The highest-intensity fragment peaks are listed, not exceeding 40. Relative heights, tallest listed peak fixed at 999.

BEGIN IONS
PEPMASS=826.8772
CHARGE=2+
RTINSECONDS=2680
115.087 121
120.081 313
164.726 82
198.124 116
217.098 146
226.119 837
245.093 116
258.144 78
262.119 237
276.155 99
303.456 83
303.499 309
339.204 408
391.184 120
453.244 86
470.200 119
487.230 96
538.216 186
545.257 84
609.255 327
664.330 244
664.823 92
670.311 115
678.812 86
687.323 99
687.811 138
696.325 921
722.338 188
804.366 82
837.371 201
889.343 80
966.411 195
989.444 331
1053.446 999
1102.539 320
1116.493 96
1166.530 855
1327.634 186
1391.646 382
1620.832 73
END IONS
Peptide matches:
#1 FNPQLSEDIAM(+15.99)DEK (99%)
Modified residues: oxidation on M11 | Chemical formula: C70H109N17O27S | Share of listed intensity explained: 81% | Bonds covered: 10 of 13
Assignments: 120.081 [Imm-F], 198.124 [internal PQ-CO], 226.119 [internal PQ], 245.093 [b2-NH3+], 258.144 [y2-H2O+], 262.119 [b2+], 276.155 [y2+], 339.204 [internal PQL], 391.184 [y3+], 453.244 [internal NPQL], 470.200 [b4-NH3+], 487.230 [b4+], 538.216 [y4+], 545.257 [y5-CH4SO+], 609.255 [y5+], 670.311 [b6-NH3+], 687.323 [y12-H2O++], 687.811 [y12-NH3++], 696.325 [y12++], 722.338 [y6+], 837.371 [y7+], 966.411 [y8+], 989.444 [y9-CH4SO+], 1053.446 [y9+], 1166.530 [y10+], 1327.634 [y12-CH4SO+], 1391.646 [y12+]

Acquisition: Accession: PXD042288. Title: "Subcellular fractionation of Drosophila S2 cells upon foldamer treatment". The origin of the sample is Drosophila melanogaster. Proteolysis: trypsin. Spectra were recorded on Q Exactive HF using HCD fragmentation.